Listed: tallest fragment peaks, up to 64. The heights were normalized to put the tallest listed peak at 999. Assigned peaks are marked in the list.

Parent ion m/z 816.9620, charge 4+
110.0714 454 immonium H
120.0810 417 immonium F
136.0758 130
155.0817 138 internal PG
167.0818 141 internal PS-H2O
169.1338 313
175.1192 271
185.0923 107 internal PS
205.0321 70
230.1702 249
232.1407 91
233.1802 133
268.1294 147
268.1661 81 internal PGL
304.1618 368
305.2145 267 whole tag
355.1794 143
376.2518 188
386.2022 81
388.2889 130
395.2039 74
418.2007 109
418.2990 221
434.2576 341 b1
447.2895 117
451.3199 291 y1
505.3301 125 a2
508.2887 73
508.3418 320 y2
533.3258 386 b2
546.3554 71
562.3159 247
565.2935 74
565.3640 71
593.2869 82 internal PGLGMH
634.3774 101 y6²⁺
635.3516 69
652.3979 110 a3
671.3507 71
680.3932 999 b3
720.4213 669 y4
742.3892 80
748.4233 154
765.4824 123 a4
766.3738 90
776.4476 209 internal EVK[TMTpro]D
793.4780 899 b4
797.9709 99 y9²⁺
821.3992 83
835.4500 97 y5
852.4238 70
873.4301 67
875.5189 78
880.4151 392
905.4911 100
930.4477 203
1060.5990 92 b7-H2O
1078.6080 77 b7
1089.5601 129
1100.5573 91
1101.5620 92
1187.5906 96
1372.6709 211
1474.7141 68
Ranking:
1. [TMTpro]-EVFLPSTPGLGMHVEVK[TMTpro]DPDGK[TMTpro], 99%
Modified residues: a TMTpro tag on the N-terminus, a TMTpro tag on K17 and a TMTpro tag on K22 | Mass error: +4.4 ppm | Share of listed intensity explained: 55% | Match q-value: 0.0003 | From protein: Transmembrane emp24 domain-containing protein 4 (TMED4, Q7Z7H5) | Position in protein: 66-87 | Order not fixed by the main ion series: P5-T7, P8-H13, V14-V16, P19-D20

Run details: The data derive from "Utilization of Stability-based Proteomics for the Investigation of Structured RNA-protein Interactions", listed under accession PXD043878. The sample is from Homo sapiens. Proteins were cut into peptides with trypsin. The fragmentation method was HCD, and the measurements were made on Orbitrap Exploris 480.